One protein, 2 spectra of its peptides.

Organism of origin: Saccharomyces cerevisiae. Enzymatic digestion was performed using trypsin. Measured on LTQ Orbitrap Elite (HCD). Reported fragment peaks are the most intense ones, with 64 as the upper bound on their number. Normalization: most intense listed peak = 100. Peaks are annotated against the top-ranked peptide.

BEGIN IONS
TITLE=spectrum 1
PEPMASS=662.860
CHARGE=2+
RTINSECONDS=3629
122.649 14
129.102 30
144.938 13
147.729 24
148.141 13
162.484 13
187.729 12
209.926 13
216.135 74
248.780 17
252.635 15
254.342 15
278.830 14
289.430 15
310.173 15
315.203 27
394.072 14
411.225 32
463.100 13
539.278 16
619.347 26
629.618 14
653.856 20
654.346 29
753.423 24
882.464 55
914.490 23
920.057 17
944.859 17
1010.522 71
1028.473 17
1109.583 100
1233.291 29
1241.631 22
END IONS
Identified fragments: y2 +YK at 310.17, y3 +T at 411.23, y4 +Q at 539.28, y6 +TL at 753.42, y7 +E at 882.46, y8 +Q at 1010.52, y9 +V at 1109.58, y10(2+) +K at 619.35, b2 +SK at 216.14, b3 +V at 315.20, b8 at 914.49, y1-H2O at 129.10, p-H2O(2+) at 653.86, p-NH3(2+) at 654.35
Top candidate: SKVQETLQTYK
Posterior probability: 0.99

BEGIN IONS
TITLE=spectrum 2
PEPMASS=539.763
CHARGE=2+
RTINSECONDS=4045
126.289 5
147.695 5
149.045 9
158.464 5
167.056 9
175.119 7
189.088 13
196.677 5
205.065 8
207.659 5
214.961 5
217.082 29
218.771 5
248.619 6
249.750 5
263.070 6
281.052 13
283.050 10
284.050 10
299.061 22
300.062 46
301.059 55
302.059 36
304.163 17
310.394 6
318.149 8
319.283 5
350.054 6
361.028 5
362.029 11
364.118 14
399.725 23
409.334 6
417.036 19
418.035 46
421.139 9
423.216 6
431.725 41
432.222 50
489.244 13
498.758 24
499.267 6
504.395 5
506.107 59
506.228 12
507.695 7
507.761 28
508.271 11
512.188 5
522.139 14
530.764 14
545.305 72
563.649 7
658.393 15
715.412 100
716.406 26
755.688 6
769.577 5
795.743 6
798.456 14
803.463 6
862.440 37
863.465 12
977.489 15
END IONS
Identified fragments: y1 +R at 175.12, y2 +E at 304.16, y3 +Q at 432.22, y4 +L at 545.31, y5 +L at 658.39, y6 +G at 715.41, y7 +M(ox) at 862.44, y7(2+) at 431.73, y8(2+) +D at 489.24, b2 +TD at 217.08, b3 +M(ox) at 364.12, b4 +G at 421.14, y7-CH4SO(2+) at 399.73, y7-NH3(2+) at 423.22, a2 at 189.09, p-H2O(2+) at 530.76, int M(ox)G at 205.07, int DM(ox) at 263.07, int M(ox)GL at 318.15
Top candidate: TDM(ox)GLLQER
Posterior probability: 0.99

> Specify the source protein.
ATP synthase subunit beta, mitochondrial (ATP2, P00830).

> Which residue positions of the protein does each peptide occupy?
TDMGLLQER (320-328), SKVQETLQTYK (405-415).

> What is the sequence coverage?
20 of 511 amino acid residues (4%).